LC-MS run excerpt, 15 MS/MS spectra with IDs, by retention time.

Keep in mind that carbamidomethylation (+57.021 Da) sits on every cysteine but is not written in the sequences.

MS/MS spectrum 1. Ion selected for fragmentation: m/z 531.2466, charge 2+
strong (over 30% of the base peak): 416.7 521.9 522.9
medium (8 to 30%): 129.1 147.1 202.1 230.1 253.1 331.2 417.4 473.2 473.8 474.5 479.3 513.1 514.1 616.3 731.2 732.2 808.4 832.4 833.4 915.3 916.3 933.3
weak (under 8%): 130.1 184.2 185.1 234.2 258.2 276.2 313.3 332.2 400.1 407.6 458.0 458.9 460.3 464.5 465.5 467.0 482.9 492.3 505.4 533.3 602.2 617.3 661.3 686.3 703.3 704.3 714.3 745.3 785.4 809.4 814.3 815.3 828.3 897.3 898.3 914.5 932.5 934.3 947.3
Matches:
  NDSEREPSK (99%)
Modifications: none; Explained intensity: 52%; Observed mass: 1060.479 Da; Order not shown by the fragments: none
Ions assigned: 521.9: parent-H2O++, 416.7: y7++, 832.4: y7, 731.2: b6, 331.2: y3, 147.1: y1, 474.5: y8++, 230.1: b2, 915.3: b8, 129.1: y1-H2O, 732.2: b6 M+1, 202.1: a2, 833.4: y7 M+1, 616.3: y5, 916.3: b8 M+1, 745.3: y6, 234.2: y2, 947.3: y8, 703.3: a6, 814.3: y7-H2O, 602.2: b5, 898.3: b8-NH3, 897.3: b8-H2O, 617.3: y5 M+1, 714.3: b6-NH3, 828.3: b7, 460.3: y4

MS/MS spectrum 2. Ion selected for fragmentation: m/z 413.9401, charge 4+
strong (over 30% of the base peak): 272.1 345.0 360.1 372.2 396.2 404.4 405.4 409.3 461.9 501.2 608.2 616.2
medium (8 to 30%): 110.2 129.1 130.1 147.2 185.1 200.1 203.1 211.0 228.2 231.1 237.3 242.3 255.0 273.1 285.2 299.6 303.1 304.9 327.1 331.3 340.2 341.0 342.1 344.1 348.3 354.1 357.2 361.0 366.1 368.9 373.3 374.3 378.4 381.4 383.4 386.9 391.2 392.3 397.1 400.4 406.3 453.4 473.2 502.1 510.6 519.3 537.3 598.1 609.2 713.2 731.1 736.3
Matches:
  ARGSEDDDAQAQHPR (99%)
Modifications: none; Explained intensity: 43%; Observed mass: 1651.731 Da; Order not shown by the fragments: A1-R2, P14-R15
Ions assigned: 272.1: y2, 404.4: y7++, 409.3: y3, 608.2: y5, 501.2: b5, 372.2: b4, 461.9: y8++, 616.2: b6, 537.3: y4, 519.3: y9++ or y4-H2O, 609.2: y5 M+1, 354.1: b4-H2O, 211.0: b2-NH3, 110.2: H immonium, 736.3: y6, 200.1: a2, 228.2: b2, 502.1: b5 M+1, 713.2: y13++ or b7-H2O, 473.2: a5, 391.2: y3-H2O, 285.2: b3, 366.1: b7++

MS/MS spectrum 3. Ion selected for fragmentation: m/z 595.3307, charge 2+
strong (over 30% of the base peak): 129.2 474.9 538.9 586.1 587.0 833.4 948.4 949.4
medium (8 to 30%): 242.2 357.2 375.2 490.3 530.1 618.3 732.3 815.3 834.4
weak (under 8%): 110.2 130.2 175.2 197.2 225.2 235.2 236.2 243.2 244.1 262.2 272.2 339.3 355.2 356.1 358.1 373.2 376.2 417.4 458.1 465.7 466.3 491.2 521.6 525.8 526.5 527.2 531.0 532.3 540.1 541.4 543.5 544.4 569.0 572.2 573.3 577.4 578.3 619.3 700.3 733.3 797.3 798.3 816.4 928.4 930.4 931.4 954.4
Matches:
  IKDTNKDISR (99%)
Modifications: none; Explained intensity: 66%; Observed mass: 1188.647 Da; Order not shown by the fragments: none
Ions assigned: 538.9: y9++, 948.4: y8, 586.1: parent-H2O++, 474.9: y8++, 833.4: y7, 949.4: y8 M+1, 375.2: y3, 242.2: b2, 357.2: b3, 815.3: b7, 732.3: y6, 490.3: y4, 618.3: y5, 834.4: y7 M+1, 175.2: y1, 931.4: y8-NH3, 262.2: y2, 700.3: b6, 733.3: y6 M+1, 225.2: b2-NH3, 572.2: b5, 797.3: b7-H2O, 458.1: b4, 930.4: y8-H2O, 376.2: y3 M+1, 928.4: b8, 491.2: y4 M+1, 619.3: y5 M+1, 339.3: b3-H2O

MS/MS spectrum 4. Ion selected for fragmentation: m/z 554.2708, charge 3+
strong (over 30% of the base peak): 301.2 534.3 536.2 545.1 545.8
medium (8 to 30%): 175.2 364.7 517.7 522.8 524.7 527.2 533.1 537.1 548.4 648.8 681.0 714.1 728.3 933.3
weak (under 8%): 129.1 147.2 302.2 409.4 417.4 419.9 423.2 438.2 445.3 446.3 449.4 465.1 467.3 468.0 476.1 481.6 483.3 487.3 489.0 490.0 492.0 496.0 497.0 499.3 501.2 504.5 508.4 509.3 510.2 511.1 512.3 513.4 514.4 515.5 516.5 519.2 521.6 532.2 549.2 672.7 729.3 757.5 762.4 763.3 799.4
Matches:
  M[+15.9949]SNGNDKVAPSKDPGK (99%)
Modifications: oxidation on M1; Explained intensity: 23%; Observed mass: 1659.791 Da; Order not shown by the fragments: G4-K7, P10-D13, P14-G15
Ions assigned: 301.2: y3, 681.0: b13++, 728.3: y7, 527.2: y5-NH3, 175.2: b3++, 548.4: parent-H2O+++, 714.1: y14++, 933.3: b9, 364.7: y7++, 757.5: y15++, 467.3: b9++, 763.3: b7, 799.4: y8, 147.2: y1

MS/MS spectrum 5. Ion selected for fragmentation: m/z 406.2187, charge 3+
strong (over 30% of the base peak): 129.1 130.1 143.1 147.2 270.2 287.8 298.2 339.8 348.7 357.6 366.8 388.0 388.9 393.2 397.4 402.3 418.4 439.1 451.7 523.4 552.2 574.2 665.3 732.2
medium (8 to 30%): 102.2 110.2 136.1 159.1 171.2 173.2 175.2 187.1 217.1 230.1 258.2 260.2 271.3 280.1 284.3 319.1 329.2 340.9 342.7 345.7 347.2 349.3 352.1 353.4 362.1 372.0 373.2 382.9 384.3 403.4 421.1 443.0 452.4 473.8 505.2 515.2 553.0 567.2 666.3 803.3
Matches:
  LGSSSEIEVPAK (95%)
Modifications: none; Explained intensity: 25%; Observed mass: 1215.634 Da; Order not shown by the fragments: E6-E8, P10-A11
Ions assigned: 402.3: b8++, 129.1: y1-H2O, 552.2: y11++, 147.2: y1, 143.1: a2, 393.2: y7++, 451.7: b9++, 171.2: b2, 803.3: b8, 230.1: a3, 258.2: b3

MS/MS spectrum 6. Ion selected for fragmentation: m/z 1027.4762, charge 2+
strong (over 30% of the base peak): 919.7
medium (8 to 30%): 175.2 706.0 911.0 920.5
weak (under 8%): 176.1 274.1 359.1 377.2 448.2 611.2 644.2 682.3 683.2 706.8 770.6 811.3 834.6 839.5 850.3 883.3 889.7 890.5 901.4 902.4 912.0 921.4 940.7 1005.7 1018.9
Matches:
  TDGLQEKEEGREAYASDR (99%)
Modifications: none; Explained intensity: 71%; Observed mass: 2052.938 Da; Order not shown by the fragments: T1-D2, L4-E6, K7-E8, E9-R11, S16-D17
Ions assigned: 919.7: y16++, 175.2: y1, 706.0: y12++, 682.3: y6, 901.4: b8, 274.1: b3, 811.3: y7, 448.2: y4, 683.2: y6 M+1, 611.2: y5, 377.2: y3

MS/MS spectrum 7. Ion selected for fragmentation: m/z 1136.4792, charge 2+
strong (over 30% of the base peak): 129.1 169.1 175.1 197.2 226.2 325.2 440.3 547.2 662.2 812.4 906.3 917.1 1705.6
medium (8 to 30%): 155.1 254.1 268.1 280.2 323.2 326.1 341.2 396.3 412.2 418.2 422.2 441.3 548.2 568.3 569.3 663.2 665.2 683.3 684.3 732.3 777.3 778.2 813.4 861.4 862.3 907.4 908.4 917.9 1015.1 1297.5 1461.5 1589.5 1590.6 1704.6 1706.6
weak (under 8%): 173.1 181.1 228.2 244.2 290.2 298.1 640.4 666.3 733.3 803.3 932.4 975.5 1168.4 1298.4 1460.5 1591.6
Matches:
  ATAPVKDEYEFDEDDEQDR (99%)
Modifications: none; Explained intensity: 66%; Observed mass: 2270.944 Da; Order not shown by the fragments: A1-T2, F11-D12
Ions assigned: 917.1: y14++, 547.2: y4, 662.2: y5, 175.1: y1, 906.3: y7, 226.2: b3-H2O, 440.3: b5, 812.4: b8, 907.4: y7 M+1, 418.2: y3, 683.3: b7, 341.2: b4, 777.3: y6, 1704.6: y13, 155.1: b2-H2O, 422.2: b5-H2O, 663.2: y5 M+1, 665.2: b7-H2O, 548.2: y4 M+1, 412.2: a5, 1590.6: y12 M+1, 813.4: b8 M+1, 1589.5: y12, 1015.1: y16++, 684.3: b7 M+1, 441.3: b5 M+1, 1297.5: y10, 778.2: y6 M+1, 1461.5: y11 M+1, 323.2: b4-H2O, 568.3: b6, 244.2: b3, 1460.5: y11, 1298.4: y10 M+1, 1168.4: y9, 290.2: y2, 173.1: b2, 975.5: b9, 640.4: y10-H2O++

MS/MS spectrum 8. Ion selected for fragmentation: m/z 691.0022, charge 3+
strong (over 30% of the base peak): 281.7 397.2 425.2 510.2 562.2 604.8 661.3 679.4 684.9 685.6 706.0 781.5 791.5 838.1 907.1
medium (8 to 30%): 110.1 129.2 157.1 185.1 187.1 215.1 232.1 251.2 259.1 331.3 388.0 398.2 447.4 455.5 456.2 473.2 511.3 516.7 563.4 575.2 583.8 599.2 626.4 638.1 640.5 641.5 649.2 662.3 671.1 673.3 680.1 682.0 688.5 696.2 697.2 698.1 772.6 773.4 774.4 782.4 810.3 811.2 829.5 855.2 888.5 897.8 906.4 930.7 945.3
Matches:
  CVHIWNTQSGNLVHSYR (99%)
Modifications: only the fixed ones; Explained intensity: 54%; Observed mass: 2069.985 Da; Order not shown by the fragments: C1-V2, S15-R17
Ions assigned: 562.2: y4, 604.8: y15+++, 684.9: parent-H2O+++, 781.5: y13++, 397.2: b3, 661.3: y5, 838.1: y14++, 706.0: b12++, 425.2: y3, 510.2: b4, 281.7: y4++, 563.4: y4 M+1, 810.3: b6, 662.3: y5 M+1, 110.1: H immonium, 774.4: y6, 398.2: b3 M+1, 649.2: b11++, 232.1: a2, 906.4: y15++, 696.2: b5, 516.7: y9++, 157.1: y1-H2O, 456.2: b7++, 331.3: y5++, 688.5: y12++, 473.2: y8++, 888.5: y7, 811.2: b6 M+1

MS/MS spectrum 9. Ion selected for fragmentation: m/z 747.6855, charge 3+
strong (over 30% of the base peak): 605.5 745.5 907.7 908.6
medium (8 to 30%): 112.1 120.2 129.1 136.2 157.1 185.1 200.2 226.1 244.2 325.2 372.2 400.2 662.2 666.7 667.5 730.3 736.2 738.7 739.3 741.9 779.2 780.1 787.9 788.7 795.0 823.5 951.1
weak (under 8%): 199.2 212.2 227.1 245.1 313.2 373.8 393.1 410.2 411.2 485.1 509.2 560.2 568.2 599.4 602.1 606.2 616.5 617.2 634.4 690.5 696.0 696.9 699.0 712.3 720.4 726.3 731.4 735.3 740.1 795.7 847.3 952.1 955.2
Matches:
  [+42.0106]-SNPSPQVPEEEASTSVCRPK (99%)
Modifications: acetylation on the N-terminus; Explained intensity: 46%; Observed mass: 2240.035 Da; Order not shown by the fragments: S1-P3, P5-Q6, E9-T14, S15-V16, P19-K20
Ions assigned: 907.7: y16++, 745.5: y13++, 605.5: y16+++, 226.1: b2-H2O or y2-H2O, 795.0: y14++, 951.1: y17++, 129.1: y1-H2O, 739.3: b14-H2O++, 741.9: parent-H2O+++, 244.2: y2, 400.2: y3, 696.9: y12++, 373.8: y6++, 410.2: b4-H2O, 560.2: y4, 735.3: b7-NH3, 313.2: a3

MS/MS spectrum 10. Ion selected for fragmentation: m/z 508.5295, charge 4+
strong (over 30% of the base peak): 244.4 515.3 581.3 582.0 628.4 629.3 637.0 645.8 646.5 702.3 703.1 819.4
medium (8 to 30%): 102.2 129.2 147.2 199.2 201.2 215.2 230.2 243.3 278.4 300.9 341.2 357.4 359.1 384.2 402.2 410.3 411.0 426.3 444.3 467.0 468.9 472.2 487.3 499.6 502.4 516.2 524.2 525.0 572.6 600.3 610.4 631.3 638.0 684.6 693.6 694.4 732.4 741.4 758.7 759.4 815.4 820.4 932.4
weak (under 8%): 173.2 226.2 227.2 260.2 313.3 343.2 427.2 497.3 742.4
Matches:
  SDKAILLENDLSTENKLK (99%)
Modifications: none; Explained intensity: 55%; Observed mass: 2030.089 Da; Order not shown by the fragments: S1-A4, N15-K16
Ions assigned: 628.4: b6, 515.3: b5, 645.8: y11++, 702.3: y12++, 581.3: y10++, 819.4: y7, 629.3: b6 M+1, 516.2: b5 M+1, 402.2: b4, 820.4: y7 M+1, 467.0: y8++, 741.4: b7, 732.4: y6, 410.3: y7++, 468.9: y12+++, 147.2: y1, 524.2: y9++, 384.2: b4-H2O, 600.3: a6, 487.3: a5, 932.4: y8, 502.4: y4, 815.4: y14++, 631.3: y5, 610.4: b6-H2O or y16+++, 260.2: y2, 742.4: b7 M+1, 497.3: b5-H2O, 313.3: b3-H2O

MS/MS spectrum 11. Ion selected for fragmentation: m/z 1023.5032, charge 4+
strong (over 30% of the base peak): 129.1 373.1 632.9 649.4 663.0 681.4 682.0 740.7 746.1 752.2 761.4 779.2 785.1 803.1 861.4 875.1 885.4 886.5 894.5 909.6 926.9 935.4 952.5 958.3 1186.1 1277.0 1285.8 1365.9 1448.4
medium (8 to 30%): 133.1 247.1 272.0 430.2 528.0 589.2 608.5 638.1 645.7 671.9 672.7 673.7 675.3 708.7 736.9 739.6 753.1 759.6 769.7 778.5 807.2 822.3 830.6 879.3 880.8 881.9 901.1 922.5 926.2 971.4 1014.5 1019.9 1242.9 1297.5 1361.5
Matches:
  EVLPASPRPDQSRPTGVPTPTSVLSCPSYEEVM[+15.9949]HTPR (90%)
Modifications: oxidation on M33; Explained intensity: 29%; Observed mass: 4089.984 Da; Order not shown by the fragments: E1-V17, P18-T19, P20-V23, L24-S25, E31-H34, P36-R37
Ions assigned: 681.4: y11++, 894.5: b17++, 1365.9: b26++, 1186.1: b23++, 632.9: y10++, 761.4: y12++, 861.4: y14++, 1285.8: b25++, 885.4: y7, 663.0: b19+++, 373.1: y3, 1014.5: y8, 1361.5: y11, 589.2: y9++, 272.0: y2

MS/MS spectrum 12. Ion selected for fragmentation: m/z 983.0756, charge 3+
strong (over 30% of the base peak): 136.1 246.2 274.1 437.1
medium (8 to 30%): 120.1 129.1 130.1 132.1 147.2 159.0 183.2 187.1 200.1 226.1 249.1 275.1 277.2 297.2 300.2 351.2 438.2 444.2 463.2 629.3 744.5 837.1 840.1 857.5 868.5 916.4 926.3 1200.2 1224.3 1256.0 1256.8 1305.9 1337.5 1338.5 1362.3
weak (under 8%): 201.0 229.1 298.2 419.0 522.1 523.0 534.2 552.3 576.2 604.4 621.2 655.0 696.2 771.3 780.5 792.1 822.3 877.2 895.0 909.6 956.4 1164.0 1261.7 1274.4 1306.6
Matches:
  SWYIADIFTDESEDDRDSCM[+15.9949]GSGFK (90%)
Modifications: oxidation on M20; Explained intensity: 46%; Observed mass: 2946.205 Da; Order not shown by the fragments: S1-W2, I4-A5, D6-T9, E11-E13, D15-S22, G23-F24
Ions assigned: 274.1: b2, 437.1: b3, 246.2: a2, 136.1: Y immonium, 159.0: W immonium, 130.1: y1-NH3, 868.5: y15++, 1337.5: y23++, 277.2: y2-NH3, 129.1: y1-H2O, 351.2: y3, 1256.0: y22++ or b21++, 147.2: y1, 120.1: F immonium, 837.1: b14++, 926.3: y16++, 1164.0: y20++, 696.2: y12++, 621.2: b5, 419.0: b3-H2O

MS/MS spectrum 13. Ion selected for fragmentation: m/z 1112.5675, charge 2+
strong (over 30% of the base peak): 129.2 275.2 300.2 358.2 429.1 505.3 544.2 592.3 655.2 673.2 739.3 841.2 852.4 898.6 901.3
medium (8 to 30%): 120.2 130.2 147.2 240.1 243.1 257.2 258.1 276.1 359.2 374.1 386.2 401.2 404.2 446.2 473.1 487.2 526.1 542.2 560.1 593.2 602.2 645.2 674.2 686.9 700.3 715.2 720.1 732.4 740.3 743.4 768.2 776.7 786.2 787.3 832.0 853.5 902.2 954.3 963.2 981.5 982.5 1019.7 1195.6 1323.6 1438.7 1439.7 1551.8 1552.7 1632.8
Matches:
  ADIEDELDKTIELFSTEKK (99%)
Modifications: none; Explained intensity: 85%; Observed mass: 2223.120 Da; Order not shown by the fragments: A1-D2, T10-I11
Ions assigned: 592.3: y5, 673.2: b6, 275.2: y2, 852.4: y7, 129.2: y1-H2O or y2-H2O++, 898.6: y15++, 841.2: y14++, 739.3: y6, 300.2: b3, 505.3: y4, 544.2: b5, 901.3: b8, 429.1: b4, 655.2: b6-H2O, 786.2: b7, 963.2: y16++, 593.2: y5 M+1, 832.0: y14-H2O++, 981.5: y8, 404.2: y3, 740.3: y6 M+1, 686.9: b12++, 853.5: y7 M+1, 1438.7: y12, 487.2: y4-H2O, 147.2: y1, 674.2: b6 M+1, 1551.8: y13, 386.2: y3-H2O, 526.1: b5-H2O, 1323.6: y11, 1019.7: y17++, 1632.8: b14, 902.2: b8 M+1, 743.4: b13++, 258.1: y2-NH3, 257.2: y2-H2O, 1439.7: y12 M+1, 645.2: a6, 776.7: y13++, 982.5: y8 M+1, 1552.7: y13 M+1, 401.2: a4, 1195.6: y10, 787.3: b7 M+1, 720.1: y12++, 768.2: b7-H2O, 120.2: F immonium

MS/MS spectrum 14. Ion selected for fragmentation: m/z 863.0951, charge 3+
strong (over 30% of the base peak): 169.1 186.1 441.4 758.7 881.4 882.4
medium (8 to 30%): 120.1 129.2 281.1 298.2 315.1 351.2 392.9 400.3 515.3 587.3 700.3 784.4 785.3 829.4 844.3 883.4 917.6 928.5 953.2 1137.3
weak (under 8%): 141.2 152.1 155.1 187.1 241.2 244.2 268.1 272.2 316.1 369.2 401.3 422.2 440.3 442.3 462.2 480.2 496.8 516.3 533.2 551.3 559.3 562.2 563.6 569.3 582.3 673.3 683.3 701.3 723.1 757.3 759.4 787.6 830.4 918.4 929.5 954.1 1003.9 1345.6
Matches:
  GQEPGLTAFLEVSFTEPPGDDKPR (99%)
Modifications: none; Explained intensity: 71%; Observed mass: 2586.263 Da; Order not shown by the fragments: G1-Q2, P4-L6, F9-L10, S13-E16, P18-D20, P23-R24
Ions assigned: 881.4: y8, 186.1: b2, 441.4: y8++, 882.4: y8 M+1, 169.1: b2-NH3, 758.7: y21+++, 315.1: b3, 784.4: y7, 400.3: y3, 298.2: b3-NH3, 953.2: y17++, 844.3: y23+++ or y15++, 917.6: y16++, 515.3: y4, 1137.3: y21++, 120.1: F immonium, 785.3: y7 M+1, 392.9: y7++, 787.6: y14++, 272.2: y2, 401.3: y3 M+1, 1345.6: y12, 582.3: b6, 723.1: y13++, 673.3: y12++, 516.3: y4 M+1, 683.3: b7

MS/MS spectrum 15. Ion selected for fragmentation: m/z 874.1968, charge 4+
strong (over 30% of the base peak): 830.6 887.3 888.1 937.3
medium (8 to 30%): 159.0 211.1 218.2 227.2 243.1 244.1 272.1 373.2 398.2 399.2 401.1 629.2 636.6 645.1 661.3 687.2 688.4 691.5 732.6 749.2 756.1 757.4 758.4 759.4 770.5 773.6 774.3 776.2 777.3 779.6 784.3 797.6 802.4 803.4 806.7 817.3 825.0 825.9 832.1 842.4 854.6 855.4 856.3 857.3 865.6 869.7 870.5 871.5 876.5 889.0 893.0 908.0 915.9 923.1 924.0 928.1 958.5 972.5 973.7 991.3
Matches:
  TGIENGDM[+15.9949]PEQIVIHALQCTHYVILWQLAK (90%)
Modifications: oxidation on M8; Explained intensity: 18%; Observed mass: 3492.758 Da; Order not shown by the fragments: T1-I3, N5-D7, M8-I14, H15-L17, Q18-V23, I24-L28, A29-K30
Ions assigned: 887.3: y14++ or y22+++, 830.6: y13++, 272.1: b3, 401.1: b4, 871.5: y7, 244.1: a3, 991.3: y16++, 218.2: y2, 687.2: b7

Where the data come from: Cleaved with trypsin. Acquired with HCD fragmentation. Fragment m/z values are accurate only to about 0.5.